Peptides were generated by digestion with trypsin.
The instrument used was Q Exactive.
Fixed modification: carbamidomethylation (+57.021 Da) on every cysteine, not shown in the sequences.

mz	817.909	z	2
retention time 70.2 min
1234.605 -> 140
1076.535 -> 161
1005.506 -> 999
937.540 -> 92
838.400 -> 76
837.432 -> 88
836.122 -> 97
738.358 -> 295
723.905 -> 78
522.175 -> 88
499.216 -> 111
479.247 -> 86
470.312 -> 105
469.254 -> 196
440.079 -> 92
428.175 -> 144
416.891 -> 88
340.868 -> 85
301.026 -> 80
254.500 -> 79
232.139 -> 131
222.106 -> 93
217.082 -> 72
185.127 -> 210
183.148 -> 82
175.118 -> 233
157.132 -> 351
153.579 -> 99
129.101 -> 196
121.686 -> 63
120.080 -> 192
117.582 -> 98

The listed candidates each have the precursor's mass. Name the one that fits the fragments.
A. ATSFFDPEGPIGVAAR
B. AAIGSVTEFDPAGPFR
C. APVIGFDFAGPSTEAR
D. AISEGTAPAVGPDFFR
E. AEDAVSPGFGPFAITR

D - AISEGTAPAVGPDFFR. Matched b and y ions per candidate: 1 for A, 1 for B, 1 for C, 8 for D and 1 for E.

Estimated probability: 0.99
Fragment annotation: 1005.506 [y9]; 157.132 [a2]; 738.358 [y6]; 175.118 [y1]; 185.127 [b2]; 469.254 [y3]; 120.080 [immonium F]; 1076.535 [y10]; 1234.605 [y12]; 837.432 [y7]; 217.082 [SE internal]